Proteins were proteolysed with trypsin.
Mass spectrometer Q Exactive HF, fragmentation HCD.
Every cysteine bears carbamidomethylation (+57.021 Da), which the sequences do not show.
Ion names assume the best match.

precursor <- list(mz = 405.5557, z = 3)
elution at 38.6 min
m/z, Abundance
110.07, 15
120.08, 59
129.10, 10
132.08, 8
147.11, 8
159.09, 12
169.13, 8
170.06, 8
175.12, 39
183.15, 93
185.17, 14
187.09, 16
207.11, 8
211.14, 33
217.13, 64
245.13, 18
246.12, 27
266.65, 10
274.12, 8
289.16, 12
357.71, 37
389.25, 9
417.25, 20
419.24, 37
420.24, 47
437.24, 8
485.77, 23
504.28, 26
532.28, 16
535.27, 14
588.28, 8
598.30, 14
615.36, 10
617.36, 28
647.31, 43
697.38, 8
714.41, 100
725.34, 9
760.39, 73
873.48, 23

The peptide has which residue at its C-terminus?
Arginine (R).

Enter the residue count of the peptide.
Residues: 10.

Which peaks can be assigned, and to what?
y1 +R	175.12
y2 +N	289.16
y3 +K	417.25
y4 +D	532.28
y4^2	266.65
y5 +D	647.31
y6 +I	760.39
y7 +I	873.48
y7^2	437.24
y8^2 +P	485.77
b2 +PF	245.13
a2	217.13
immonium F	120.08

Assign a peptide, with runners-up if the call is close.
PFPIIDDKNR
Certainty: 0.99

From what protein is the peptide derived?
Peroxiredoxin-6 (PRDX6, O77834), residues 99 to 108; number of other genes with the same peptide: 1.